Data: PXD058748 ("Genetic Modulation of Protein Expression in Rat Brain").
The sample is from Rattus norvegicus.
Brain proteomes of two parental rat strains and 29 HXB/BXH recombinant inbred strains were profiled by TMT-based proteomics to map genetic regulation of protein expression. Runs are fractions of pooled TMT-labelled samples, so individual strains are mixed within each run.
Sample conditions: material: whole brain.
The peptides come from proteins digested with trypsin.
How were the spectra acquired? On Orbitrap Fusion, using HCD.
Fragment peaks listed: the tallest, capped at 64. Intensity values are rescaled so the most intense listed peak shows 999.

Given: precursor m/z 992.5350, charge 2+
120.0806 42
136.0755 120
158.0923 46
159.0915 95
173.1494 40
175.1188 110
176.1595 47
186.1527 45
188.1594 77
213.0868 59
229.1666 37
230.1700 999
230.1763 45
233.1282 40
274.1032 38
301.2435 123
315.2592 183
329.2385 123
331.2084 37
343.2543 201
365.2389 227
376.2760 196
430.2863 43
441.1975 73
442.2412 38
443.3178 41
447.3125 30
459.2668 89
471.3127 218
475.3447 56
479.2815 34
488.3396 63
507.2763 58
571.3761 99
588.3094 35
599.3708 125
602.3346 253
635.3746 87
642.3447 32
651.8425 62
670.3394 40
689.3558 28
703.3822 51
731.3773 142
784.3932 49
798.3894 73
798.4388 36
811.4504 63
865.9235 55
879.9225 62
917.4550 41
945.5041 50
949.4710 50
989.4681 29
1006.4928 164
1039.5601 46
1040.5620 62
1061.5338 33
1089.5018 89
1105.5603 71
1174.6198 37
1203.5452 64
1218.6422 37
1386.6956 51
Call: [+229.1629]-IQQPDLDFYC[+57.0215]VK[+229.1629]
Match confidence: very strong
Modified residues: a TMT 6/10/11-plex tag on the N-terminus, carbamidomethylation on C10 and a TMT 6/10/11-plex tag on K12 | Elemental formula: C85[13C]8H144N18[15N]2O25S | Backbone bonds with an ion: 9 of 11 | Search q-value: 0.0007 | Protein: Ubiquitin carboxyl-terminal hydrolase MINDY-1 (Mindy1, Q5BJQ2) | Residues whose order the peaks leave open: P4-D5, L6-D7
Annotated peaks:
120.0806 42 imm. F
136.0755 120 imm. Y
158.0923 46 none
159.0915 95 none
173.1494 40 none
175.1188 110 none
176.1595 47 none
186.1527 45 none
188.1594 77 none
213.0868 59 none
229.1666 37 none
230.1700 999 whole tag
230.1763 45 none
233.1282 40 none
274.1032 38 none
301.2435 123 none
315.2592 183 a1
329.2385 123 none
331.2084 37 none
343.2543 201 b1
365.2389 227 none
376.2760 196 y1
430.2863 43 none
441.1975 73 int. PDLD
442.2412 38 none
443.3178 41 a2
447.3125 30 none
459.2668 89 none
471.3127 218 b2
475.3447 56 y2
479.2815 34 none
488.3396 63 none
507.2763 58 none
571.3761 99 a3
588.3094 35 none
599.3708 125 b3
602.3346 253 none
635.3746 87 y3
642.3447 32 none
651.8425 62 none
670.3394 40 none
689.3558 28 none
703.3822 51 none
731.3773 142 none
784.3932 49 none
798.3894 73 none
798.4388 36 y4
811.4504 63 b5
865.9235 55 none
879.9225 62 none
917.4550 41 none
945.5041 50 y5
949.4710 50 none
989.4681 29 none
1006.4928 164 none
1039.5601 46 b7
1040.5620 62 none
1061.5338 33 none
1089.5018 89 none
1105.5603 71 none
1174.6198 37 none
1203.5452 64 none
1218.6422 37 none
1386.6956 51 none